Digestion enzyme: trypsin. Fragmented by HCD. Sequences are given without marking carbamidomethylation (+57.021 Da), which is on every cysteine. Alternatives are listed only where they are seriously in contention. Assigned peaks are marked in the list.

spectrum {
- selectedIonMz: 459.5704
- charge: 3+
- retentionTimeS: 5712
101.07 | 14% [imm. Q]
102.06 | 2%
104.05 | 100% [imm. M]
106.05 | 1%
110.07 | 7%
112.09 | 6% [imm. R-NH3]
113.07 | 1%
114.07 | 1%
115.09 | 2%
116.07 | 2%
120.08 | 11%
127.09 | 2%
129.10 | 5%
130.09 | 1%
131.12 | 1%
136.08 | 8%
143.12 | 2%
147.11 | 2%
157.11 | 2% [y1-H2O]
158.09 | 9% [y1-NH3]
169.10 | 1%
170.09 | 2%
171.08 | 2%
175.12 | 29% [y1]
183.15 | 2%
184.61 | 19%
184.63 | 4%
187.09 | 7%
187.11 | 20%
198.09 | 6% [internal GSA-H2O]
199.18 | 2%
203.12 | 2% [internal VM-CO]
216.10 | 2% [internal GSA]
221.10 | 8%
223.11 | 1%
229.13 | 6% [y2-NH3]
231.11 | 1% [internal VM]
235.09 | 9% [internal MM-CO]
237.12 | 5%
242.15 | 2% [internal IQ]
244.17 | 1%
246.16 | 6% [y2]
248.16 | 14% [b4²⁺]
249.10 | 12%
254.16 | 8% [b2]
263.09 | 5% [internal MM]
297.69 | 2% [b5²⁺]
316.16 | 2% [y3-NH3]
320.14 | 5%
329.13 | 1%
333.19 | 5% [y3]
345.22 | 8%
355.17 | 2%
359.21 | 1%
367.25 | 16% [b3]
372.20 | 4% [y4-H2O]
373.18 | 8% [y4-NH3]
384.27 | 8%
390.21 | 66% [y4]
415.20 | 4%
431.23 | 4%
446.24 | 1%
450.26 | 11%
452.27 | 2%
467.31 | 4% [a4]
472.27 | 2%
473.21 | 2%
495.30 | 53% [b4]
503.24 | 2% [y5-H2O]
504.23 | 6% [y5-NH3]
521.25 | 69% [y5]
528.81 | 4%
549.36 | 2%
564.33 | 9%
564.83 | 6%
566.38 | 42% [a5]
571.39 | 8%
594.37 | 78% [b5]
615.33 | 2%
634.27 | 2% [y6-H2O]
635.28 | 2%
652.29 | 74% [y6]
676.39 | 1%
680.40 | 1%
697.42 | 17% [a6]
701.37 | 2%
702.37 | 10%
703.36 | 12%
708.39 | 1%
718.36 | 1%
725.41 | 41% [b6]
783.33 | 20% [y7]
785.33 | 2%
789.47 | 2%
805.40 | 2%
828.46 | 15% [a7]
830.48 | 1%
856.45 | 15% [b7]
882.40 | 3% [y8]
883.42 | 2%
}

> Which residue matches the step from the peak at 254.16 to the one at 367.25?
Gap of 113.09 observed, consistent with residue mass 113.08 for leucine or isoleucine (L/I).

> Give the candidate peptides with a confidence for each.
RPIQVMMMGSAR
Estimated confidence: confident
Other contenders: none found

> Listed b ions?
b2, b3, b4, b5, b6 and b7.

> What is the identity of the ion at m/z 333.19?
m/z 333.19 is assigned as y3, that is, the last 3 residues (SAR), charge 1+.

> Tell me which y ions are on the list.
y1, y2, y3, y4, y5, y6, y7 and y8.

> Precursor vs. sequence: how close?
The expected m/z is 459.5702, making the error +0.5 ppm.